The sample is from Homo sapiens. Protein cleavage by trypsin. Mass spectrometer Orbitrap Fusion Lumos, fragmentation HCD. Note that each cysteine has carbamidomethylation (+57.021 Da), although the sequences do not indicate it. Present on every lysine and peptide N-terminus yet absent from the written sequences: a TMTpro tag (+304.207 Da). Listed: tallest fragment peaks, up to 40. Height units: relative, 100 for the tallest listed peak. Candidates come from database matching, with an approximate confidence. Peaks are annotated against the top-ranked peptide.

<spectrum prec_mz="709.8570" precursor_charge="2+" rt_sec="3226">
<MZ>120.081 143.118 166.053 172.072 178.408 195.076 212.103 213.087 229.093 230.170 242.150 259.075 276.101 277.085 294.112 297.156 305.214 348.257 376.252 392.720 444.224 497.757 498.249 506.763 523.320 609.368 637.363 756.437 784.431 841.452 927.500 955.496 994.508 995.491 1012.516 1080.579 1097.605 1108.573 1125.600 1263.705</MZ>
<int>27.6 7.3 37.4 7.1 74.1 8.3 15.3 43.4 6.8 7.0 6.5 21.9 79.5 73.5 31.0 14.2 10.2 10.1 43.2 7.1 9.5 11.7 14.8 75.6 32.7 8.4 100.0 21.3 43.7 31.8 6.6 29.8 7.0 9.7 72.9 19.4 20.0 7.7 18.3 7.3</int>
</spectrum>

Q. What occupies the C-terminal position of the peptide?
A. That is methionine (M).

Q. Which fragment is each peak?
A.
ion	m/z
Imm-F	120.081
y1+	166.053
internal-GN	172.072
internal-GNG	229.093
internal-LQ	242.150
y2-H2O+	276.101
y2-NH3+	277.085
y2+	294.112
whole tag	305.214
a1+	348.257
b1+	376.252
b2+	523.320
a3+	609.368
b3+	637.363
a4+	756.437
b4+	784.431
b5+	841.452
a6+	927.500
b6+	955.496
b7-H2O+	994.508
b7-NH3+	995.491
b7+	1012.516
a8+	1097.605
b8-NH3+	1108.573
b8+	1125.600

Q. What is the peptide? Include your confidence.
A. AFNFGNGLQM[+15.9949] 99%

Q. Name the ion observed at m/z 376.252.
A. At m/z 376.252 the ion is b1+, which denotes the first residue (A), charge 1+.